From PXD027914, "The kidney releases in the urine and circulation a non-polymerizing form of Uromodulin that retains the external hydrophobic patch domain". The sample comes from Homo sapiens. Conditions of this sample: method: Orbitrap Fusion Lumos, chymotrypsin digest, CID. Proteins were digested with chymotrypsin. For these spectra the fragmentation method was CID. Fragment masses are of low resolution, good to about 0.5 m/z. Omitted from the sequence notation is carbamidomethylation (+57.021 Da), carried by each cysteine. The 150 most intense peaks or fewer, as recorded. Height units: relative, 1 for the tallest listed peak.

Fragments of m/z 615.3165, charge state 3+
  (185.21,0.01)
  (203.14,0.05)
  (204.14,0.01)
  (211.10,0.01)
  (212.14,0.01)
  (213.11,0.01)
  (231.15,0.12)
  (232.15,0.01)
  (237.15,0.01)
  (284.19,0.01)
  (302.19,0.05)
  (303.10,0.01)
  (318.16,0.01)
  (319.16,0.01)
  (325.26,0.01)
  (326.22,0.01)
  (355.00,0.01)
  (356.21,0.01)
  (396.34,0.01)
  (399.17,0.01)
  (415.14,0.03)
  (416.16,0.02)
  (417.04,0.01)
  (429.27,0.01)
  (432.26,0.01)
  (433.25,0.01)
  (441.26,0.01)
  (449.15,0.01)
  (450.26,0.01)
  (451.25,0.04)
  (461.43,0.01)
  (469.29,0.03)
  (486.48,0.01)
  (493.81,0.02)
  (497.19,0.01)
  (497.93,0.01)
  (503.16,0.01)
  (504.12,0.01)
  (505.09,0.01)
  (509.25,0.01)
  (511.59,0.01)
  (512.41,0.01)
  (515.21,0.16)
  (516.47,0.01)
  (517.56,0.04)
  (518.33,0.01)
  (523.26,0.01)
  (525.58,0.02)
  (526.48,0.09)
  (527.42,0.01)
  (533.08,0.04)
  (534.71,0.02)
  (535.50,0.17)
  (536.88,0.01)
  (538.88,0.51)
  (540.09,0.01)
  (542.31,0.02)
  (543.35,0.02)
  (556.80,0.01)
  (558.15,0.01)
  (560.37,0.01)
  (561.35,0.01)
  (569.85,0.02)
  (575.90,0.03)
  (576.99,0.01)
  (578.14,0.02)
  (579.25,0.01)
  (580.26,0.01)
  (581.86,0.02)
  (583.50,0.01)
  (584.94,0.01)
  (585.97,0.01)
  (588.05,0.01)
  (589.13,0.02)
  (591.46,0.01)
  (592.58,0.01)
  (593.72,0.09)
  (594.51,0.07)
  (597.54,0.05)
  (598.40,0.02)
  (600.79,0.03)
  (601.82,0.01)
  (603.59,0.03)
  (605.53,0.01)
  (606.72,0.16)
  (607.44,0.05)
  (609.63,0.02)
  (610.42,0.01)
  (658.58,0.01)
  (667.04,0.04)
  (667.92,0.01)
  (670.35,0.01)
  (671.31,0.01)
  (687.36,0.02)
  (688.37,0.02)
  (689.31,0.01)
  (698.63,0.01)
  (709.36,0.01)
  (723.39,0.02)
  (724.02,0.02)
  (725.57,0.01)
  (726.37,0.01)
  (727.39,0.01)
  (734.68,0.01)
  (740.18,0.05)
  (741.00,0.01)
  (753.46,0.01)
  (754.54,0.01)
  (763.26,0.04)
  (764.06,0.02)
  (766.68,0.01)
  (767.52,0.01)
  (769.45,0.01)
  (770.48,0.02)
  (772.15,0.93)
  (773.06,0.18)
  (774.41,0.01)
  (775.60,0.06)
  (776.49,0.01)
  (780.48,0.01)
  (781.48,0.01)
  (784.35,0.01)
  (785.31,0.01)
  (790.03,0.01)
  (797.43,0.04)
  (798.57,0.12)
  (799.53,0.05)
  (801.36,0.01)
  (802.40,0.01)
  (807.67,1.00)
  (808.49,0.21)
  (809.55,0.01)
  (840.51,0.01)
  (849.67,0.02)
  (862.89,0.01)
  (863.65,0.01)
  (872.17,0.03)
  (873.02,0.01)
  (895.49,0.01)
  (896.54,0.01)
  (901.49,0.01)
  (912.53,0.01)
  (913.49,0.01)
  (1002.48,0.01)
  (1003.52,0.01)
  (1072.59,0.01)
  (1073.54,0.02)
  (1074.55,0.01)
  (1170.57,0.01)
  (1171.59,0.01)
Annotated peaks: 203.14 (a2), 231.15 (b2), 302.19 (b3), 515.21 (y13 3+), 538.88 (y14 3+), 667.04 (y11 2+), 772.15 (y13 2+), 798.57 (y14-H2O 2+), 807.67 (y14 2+), 872.17 (y15 2+)
Best hit: TEAPLNPKANREKM[+15.9949]TQ 0.98
Precursor error: +1.0 ppm | Matched intensity: 54% | Backbone bonds with an ion: 4 of 15 | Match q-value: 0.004 | Peptide ends: one end was not made by the enzyme